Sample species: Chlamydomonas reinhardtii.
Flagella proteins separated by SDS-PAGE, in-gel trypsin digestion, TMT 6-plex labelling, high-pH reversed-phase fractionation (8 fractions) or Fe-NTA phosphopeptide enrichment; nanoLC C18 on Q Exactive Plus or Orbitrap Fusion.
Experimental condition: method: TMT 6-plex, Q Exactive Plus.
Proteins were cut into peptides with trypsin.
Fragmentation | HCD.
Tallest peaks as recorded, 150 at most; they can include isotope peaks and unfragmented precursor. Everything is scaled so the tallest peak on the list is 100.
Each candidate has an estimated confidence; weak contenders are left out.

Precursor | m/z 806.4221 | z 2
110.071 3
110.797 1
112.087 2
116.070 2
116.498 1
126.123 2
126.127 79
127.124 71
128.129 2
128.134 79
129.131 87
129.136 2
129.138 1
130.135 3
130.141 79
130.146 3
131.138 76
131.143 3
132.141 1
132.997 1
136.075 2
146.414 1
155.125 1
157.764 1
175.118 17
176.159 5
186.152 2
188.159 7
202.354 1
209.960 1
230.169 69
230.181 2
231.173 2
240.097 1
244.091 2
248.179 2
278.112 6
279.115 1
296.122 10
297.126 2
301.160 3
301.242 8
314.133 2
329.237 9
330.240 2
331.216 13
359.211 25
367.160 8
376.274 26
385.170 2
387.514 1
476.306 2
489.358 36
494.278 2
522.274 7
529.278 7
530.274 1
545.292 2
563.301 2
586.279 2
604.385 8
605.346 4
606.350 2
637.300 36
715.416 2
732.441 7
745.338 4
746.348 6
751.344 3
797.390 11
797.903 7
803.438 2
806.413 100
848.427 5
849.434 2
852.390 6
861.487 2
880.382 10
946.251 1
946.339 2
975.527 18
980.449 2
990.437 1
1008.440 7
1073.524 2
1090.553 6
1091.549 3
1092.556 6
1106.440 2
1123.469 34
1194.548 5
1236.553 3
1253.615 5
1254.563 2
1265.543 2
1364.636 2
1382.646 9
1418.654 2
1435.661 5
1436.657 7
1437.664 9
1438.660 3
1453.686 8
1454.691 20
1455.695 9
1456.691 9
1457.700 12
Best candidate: [TMT6plex]-EYDNEQDLK[TMT6plex]
Confidence: 90%
PTMs: a TMT 6/10/11-plex tag on the N-terminus and a TMT 6/10/11-plex tag on K9
Formula: C64[13C]8H112N14[15N]2O25
Theoretical neutral mass: 1610.8194 Da
Error: +6.4 ppm
Explained intensity: 77%
Protein match: EF-hand domain-containing protein (CHLRE_03g150300v5, A8J2Q0)
Organism: Chlamydomonas reinhardtii
Observed mass: 1610.830 Da
Residues whose order the peaks leave open: none
Peak assignments: 376.274 is y1; 489.358 is y2; 604.385 is y3; 732.441 is y4; 861.487 is y5; 975.527 is y6; 1090.553 is y7; 1253.615 is y8; 359.211 is b1; 522.274 is b2; 637.300 is b3; 751.344 is b4; 880.382 is b5; 1008.440 is b6; 1123.469 is b7; 1236.553 is b8; 715.416 is y4-NH3; 1073.524 is y7-NH3; 990.437 is b6-H2O; 1106.440 is b7-NH3; 331.216 is a1; 494.278 is a2; 852.390 is a5; 980.449 is a6; 797.903 is prec-NH3²⁺; 806.413 is prec²⁺; 244.091 is int. NE; 136.075 is Y immonium; 230.169 is cleaved tag; 126.123 is reporter; 126.127 is reporter; 127.124 is reporter; 128.129 is reporter; 128.134 is reporter; 129.131 is reporter; 129.136 is reporter; 129.138 is reporter; 130.135 is reporter; 130.141 is reporter; 130.146 is reporter; 131.138 is reporter; 131.143 is reporter; 132.141 is reporter 13C; 231.173 is cleaved tag 13C; 1091.549 is y7 13C